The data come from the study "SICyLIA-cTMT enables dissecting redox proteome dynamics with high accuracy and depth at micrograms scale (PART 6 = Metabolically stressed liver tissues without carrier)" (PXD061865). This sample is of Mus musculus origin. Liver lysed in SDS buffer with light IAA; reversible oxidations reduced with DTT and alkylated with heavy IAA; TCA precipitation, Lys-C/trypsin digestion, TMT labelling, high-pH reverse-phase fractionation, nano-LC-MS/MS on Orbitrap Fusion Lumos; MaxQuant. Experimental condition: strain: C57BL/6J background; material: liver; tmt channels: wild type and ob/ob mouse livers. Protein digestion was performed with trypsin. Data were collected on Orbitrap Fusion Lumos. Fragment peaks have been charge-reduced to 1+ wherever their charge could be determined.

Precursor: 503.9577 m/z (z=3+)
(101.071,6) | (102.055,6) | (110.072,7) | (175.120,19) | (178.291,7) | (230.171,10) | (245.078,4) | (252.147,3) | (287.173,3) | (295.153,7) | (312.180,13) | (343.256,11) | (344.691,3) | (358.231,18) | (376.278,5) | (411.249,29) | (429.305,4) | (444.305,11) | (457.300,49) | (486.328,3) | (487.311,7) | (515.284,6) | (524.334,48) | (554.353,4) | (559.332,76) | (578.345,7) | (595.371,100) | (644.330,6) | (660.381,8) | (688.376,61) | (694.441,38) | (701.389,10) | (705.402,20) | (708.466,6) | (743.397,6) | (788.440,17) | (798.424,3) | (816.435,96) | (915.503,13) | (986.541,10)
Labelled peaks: 175.12 (y1 +R); 312.18 (y2 +H); 411.25 (y3 +V); 524.33 (y4 +L); 595.37 (y5 +A); 694.44 (y6 +V); 343.26 (b1 +[TMT6plex]-L); 444.31 (b2 +T); 559.33 (b3 +D); 688.38 (b4 +E); 816.44 (b5 +Q); 915.50 (b6 +V); 986.54 (b7 +A); 295.15 (y2-NH3); 578.35 (y5-NH3); 798.42 (b5-H2O); 660.38 (a4); 788.44 (a5); 245.08 (internal DE); 101.07 (imm. Q); 102.06 (imm. E); 110.07 (imm. H); 230.17 (whole tag)
Peptide matches:
* [TMT6plex]-LTDEQVALVHR [secure]
Mods: a TMT 6/10/11-plex tag on the N-terminus
Elemental formula: C63[13C]4H113N18[15N]O20
Monoisotopic mass: 1508.8514 Da
Matched intensity: 79%
From protein: Ribosome biogenesis protein BOP1 (Bop1, P97452)
Precursor neutral mass: 1508.851 Da
Stretches of unproven order: none